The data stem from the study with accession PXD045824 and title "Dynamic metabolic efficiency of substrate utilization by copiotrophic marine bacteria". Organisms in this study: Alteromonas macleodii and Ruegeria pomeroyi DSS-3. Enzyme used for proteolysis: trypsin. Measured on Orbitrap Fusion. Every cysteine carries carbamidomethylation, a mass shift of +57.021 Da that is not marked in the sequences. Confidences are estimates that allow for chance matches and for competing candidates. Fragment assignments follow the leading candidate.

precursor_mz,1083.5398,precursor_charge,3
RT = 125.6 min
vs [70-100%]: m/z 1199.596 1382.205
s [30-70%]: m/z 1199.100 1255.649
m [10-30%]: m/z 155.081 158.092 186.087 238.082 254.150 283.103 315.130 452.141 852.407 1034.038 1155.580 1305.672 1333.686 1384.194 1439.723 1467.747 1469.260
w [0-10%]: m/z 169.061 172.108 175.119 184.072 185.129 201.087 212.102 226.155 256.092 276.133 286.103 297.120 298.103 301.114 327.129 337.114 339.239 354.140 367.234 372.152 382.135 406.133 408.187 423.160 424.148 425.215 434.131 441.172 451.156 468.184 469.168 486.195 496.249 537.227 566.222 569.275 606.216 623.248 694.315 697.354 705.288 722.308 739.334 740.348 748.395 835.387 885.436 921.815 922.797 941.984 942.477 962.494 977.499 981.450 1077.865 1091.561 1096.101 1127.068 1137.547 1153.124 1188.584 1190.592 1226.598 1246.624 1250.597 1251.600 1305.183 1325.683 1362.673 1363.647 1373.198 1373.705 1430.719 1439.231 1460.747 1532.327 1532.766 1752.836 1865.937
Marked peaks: 155.081 int(PG) | 158.092 a2+ | 169.061 b2-NH3+ | 175.119 y1+ | 185.129 int(LA) | 186.087 b2+ | 201.087 int(AE) | 212.102 int(NP) | 254.150 int(PGV) | 283.103 int(EGN-H2O) | 297.120 b3-H2O+ | 298.103 b3-NH3+ | 301.114 int(EGN) | 315.130 b3+ | 354.140 b4-H2O+ | 367.234 int(PGVL) | 372.152 b4+ | 408.187 y3-NH3+ | 425.215 y3+ | 468.184 b5-H2O+ | 469.168 b5-NH3+ | 486.195 b5+ | 496.249 y4+ | 566.222 b6-NH3+ | 569.275 y9++ | 623.248 b7-NH3+ | 722.308 b8-NH3+ | 739.334 b8+ | 835.387 b9-NH3+ | 885.436 y14++ | 941.984 y15++ | 977.499 y16++ | 981.450 y8+ | 1034.038 y17++ | 1077.865 precursor-NH3+++ | 1091.561 y18++ | 1127.068 y19++ | 1137.547 y9+ | 1155.580 y20++ | 1190.592 b23-NH3++ | 1199.100 b23++ | 1199.596 b23++ iso1 | 1246.624 y22-H2O++ | 1255.649 y22++ | 1305.183 y23++ | 1333.686 y24++ | 1373.198 y25-H2O++ | 1373.705 y25-NH3++ | 1382.205 y25++ | 1430.719 y26-NH3++ | 1439.231 y26++ | 1439.723 y26++ iso1 | 1460.747 y12-H2O+ | 1467.747 y27++ | 1752.836 b18-H2O+ | 1865.937 y15-NH3+
Likeliest peptide: NAEGNPGVLSGADLALYQVIEREPVCASYR
P(correct): 99%
Other contenders: none in contention
Formula: C140H222N40O47S
Calculated mass: 3247.5932 Da
Matched intensity: 74%
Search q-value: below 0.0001
Source protein: Glutathione hydrolase proenzyme (ggt, Q5LVR7)
Location: 273-302
Taxon: Ruegeria pomeroyi